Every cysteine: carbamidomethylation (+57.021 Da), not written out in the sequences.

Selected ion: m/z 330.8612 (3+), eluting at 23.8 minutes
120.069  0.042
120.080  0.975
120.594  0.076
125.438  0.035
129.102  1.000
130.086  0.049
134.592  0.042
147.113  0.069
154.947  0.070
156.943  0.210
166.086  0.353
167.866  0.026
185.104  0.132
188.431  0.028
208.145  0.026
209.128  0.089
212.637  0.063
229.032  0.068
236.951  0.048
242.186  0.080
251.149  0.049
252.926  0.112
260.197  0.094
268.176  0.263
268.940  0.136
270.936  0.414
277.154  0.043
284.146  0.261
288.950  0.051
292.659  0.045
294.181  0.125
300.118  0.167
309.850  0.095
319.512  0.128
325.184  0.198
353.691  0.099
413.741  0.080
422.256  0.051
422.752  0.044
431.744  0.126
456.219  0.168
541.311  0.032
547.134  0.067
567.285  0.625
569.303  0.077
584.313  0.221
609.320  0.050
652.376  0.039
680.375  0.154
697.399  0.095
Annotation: {"166.086": "y1", "294.181": "y2", "609.320": "y5", "353.691": "y6(2+)", "431.744": "y7(2+)", "584.313": "b5", "292.659": "b5(2+)", "697.399": "b6", "277.154": "y2-17", "268.176": "b2-17", "134.592": "b2-17(2+)", "567.285": "b5-17", "284.146": "b5-17(2+)", "680.375": "b6-17", "325.184": "p-17(3+)", "242.186": "internal IK", "300.118": "internal PSD", "456.219": "internal RPSD", "120.080": "F immonium"}
Assignment: KRPSDIKF
How sure: almost certain, 99%
Formula: C45H75N13O12; Theoretical neutral mass: 989.5658 Da; Mass error: -4.1 ppm; Explained intensity: 54%; Bond coverage: 6 of 7; Protein match: Phenylalanine--tRNA ligase beta subunit (FARSB, Q9NSD9); Position in protein: 176-183

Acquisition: Sampled organism(s): Homo sapiens. The sample: material: frontal cortex; clinical group: Alzheimer's disease. The protease here was Lys-N. The fragmentation method was HCD, and the measurements were made on Orbitrap Eclipse.